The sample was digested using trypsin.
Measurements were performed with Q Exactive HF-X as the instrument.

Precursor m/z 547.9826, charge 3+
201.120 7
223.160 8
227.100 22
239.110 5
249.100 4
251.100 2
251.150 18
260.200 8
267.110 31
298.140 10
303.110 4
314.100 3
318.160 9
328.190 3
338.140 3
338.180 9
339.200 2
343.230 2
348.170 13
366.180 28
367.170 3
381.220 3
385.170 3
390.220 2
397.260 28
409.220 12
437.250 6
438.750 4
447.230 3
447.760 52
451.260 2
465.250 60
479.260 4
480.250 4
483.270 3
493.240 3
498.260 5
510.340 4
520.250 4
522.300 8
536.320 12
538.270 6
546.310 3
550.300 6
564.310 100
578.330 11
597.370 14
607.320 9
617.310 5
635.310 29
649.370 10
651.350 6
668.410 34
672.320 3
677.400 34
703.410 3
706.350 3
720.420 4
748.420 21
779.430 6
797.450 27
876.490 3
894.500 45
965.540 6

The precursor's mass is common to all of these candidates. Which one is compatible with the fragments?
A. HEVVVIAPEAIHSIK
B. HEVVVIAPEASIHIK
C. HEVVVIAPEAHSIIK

Which one? B, HEVVVIAPEASIHIK.

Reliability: confident
Assignments:
a(2)	239.11
b(2)-H2O	249.10
int(IH)	251.15
y(2)	260.20
b(2)	267.11
int(APE)	298.14
int(EVV)	328.19
a(3)	338.18
b(6)^2+	339.20
b(3)-H2O	348.17
b(3)	366.18
int(PEAS)	385.17
y(7)-H2O^2+	390.22
y(3)	397.26
int(ASIH)	409.22
a(4)	437.25
y(8)-H2O^2+	438.75
b(4)-H2O	447.23
y(8)^2+	447.76
b(4)	465.25
y(9)^2+	483.27
int(PEASI)	498.26
y(4)	510.34
a(5)	536.32
b(5)-H2O	546.31
b(5)	564.31
y(5)	597.37
y(6)	668.41
b(6)	677.40
b(14)^2+	748.42
y(7)-H2O	779.43
y(7)	797.45
y(8)-H2O	876.49
y(8)	894.50
y(9)	965.54